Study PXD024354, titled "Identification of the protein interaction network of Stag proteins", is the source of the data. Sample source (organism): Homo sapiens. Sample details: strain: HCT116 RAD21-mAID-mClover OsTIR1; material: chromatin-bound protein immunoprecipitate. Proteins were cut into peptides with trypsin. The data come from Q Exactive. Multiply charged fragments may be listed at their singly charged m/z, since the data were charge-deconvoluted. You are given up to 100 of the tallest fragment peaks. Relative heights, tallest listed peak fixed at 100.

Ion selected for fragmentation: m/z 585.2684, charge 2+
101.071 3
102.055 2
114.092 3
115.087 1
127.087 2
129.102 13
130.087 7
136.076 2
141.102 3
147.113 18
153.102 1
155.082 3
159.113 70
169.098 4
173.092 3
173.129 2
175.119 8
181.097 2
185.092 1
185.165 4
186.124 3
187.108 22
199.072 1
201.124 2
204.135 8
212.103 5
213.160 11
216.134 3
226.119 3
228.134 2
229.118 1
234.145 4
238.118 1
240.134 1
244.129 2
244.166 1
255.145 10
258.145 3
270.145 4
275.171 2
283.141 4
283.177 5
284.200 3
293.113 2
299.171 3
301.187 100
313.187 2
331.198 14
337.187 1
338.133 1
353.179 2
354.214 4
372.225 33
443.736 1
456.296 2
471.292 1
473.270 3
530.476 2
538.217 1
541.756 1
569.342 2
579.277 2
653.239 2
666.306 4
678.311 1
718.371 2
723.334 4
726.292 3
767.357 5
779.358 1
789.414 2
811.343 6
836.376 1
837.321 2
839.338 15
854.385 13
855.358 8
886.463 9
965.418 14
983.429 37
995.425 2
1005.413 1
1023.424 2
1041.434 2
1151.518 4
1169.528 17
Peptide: SVESTSPEPSK, carrying a sodium ion in place of a proton (+21.982 Da) at an undetermined site
Probability correct: 0.90
Taxon: Homo sapiens
Measured neutral mass: 1168.522 Da
Assigned peaks: 159.113 a2, 983.429 y9, 187.108 b2, 147.113 y1, 1169.528 p, 839.338 b8, 965.418 y9-H2O, 331.198 y3, 129.102 y1-H2O, 854.385 y8, 130.087 y1-NH3, 811.343 a8, 767.357 y7, 169.098 b2-H2O, 234.145 y2, 666.306 y6, 216.134 y2-H2O, 579.277 y5, 102.055 Imm-E, 1023.424 b10, 313.187 y3-H2O, 201.124 internal-VE-CO, 995.425 a10, 229.118 internal-VE, 836.376 y8-H2O, 541.756 y10 2+, 185.092 internal-SP, 1005.413 b10-H2O